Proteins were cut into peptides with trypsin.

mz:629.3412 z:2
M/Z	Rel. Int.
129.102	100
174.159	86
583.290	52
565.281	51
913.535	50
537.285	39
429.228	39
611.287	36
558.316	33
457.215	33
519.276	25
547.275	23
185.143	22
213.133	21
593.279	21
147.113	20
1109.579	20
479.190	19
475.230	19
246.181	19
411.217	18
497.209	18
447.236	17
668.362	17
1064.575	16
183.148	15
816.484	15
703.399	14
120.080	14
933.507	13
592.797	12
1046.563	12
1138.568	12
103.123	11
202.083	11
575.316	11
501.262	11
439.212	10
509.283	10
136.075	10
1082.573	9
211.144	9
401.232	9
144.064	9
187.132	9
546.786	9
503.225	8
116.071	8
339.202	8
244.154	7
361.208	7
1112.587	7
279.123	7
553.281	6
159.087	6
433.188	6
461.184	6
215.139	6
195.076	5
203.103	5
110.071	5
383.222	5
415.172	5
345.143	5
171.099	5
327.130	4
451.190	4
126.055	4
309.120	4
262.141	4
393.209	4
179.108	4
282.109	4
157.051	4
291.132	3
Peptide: [Acetyl]-TSNPLQTIDVK (90%)
Mods: acetylation on the N-terminus; Chemical formula: C54H92N14O20; Share of listed intensity explained: 24%; Backbone bonds with an ion: 7 of 10; Stretches of unproven order: S2-N3, Q6-I8
Labelled peaks: y1 147.113; y2 246.181; y3 361.208; y6 703.399; y7 816.484; y8 913.535; b1 144.064; b3 345.143; y1-18 129.102; y5-17 558.316; b3-18 327.130; a1 116.071; a2 203.103